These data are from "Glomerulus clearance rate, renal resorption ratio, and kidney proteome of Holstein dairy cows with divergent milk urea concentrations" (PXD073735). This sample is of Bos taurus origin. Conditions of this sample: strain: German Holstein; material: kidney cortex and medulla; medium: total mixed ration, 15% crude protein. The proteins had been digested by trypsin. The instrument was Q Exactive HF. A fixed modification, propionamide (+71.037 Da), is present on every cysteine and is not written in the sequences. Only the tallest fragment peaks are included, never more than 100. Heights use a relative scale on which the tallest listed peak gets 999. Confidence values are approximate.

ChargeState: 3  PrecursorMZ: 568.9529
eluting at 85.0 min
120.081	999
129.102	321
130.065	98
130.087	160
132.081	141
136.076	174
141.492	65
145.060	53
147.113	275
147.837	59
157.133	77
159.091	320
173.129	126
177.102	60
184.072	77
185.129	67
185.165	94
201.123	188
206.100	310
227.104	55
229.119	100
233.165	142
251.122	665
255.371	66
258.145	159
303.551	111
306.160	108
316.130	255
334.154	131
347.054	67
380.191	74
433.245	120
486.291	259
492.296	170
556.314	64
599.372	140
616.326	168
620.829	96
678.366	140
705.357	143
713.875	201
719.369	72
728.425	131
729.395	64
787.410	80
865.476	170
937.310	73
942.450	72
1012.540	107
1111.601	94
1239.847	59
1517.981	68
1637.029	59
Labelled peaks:
- 147.113: y1
- 486.291: y4
- 599.372: y5
- 728.425: y6
- 865.476: y7
- 433.245: y7++
- 1012.540: y8
- 1111.601: y9
- 556.314: y9++
- 620.829: y10++
- 713.875: y11++
- 787.410: y12++
- 129.102: y1-H2O
- 130.087: y1-NH3
- 258.145: y2-H2O
- 705.357: y11-NH3++
- 251.122: a2
- 201.123: internal EV-CO
- 229.119: internal EV
- 306.160: internal FW-CO
- 316.130: internal WE
- 334.154: internal FW
- 380.191: internal HEL
- 120.081: immonium F
- 159.091: immonium W
ID: MFWEVFHELPLEK
Reliability: very strong, 99%
PTMs: none
Chemical formula: C83H117N17O20S
Theoretical neutral mass: 1703.8382 Da
Precursor error: -0.7 ppm
Share of listed intensity explained: 66%
Cleavages seen: 10 of 12
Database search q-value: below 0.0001
Precursor neutral mass: 1703.837 Da
Stretches of unproven order: P10-E12